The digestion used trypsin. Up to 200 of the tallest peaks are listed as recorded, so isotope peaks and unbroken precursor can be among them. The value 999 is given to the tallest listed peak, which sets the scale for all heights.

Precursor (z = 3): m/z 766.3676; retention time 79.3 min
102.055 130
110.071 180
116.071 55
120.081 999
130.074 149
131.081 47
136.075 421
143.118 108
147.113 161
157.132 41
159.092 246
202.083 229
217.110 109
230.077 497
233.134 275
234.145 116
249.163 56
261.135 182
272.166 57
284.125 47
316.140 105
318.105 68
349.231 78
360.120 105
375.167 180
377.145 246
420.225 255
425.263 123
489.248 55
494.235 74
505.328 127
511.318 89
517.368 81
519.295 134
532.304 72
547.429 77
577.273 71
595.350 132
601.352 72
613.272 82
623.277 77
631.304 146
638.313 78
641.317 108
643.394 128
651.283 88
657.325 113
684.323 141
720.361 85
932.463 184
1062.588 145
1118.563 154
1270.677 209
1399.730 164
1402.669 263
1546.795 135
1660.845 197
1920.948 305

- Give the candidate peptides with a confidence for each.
  1) NDFPYNFESDVSHLLVWSK	confident, 99%

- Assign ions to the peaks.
  102.06 is imm(E) | 110.07 is imm(H) | 120.08 is imm(F) | 136.08 is imm(Y) | 147.11 is y1 | 159.09 is imm(W) | 202.08 is a2 | 230.08 is b2 | 234.15 is y2 | 360.12 is b3-NH3 | 375.17 is internal PYN | 377.15 is b3 | 420.23 is y3 | 519.30 is y4 | 1270.68 is y11 | 1399.73 is y12 | 1546.80 is y13 | 1660.85 is y14 | 1920.95 is y16

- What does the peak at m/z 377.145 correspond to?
  That peak, m/z 377.145, is b3: the first 3 residues (NDF), charge 1+.

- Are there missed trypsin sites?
  Missed sites: 0.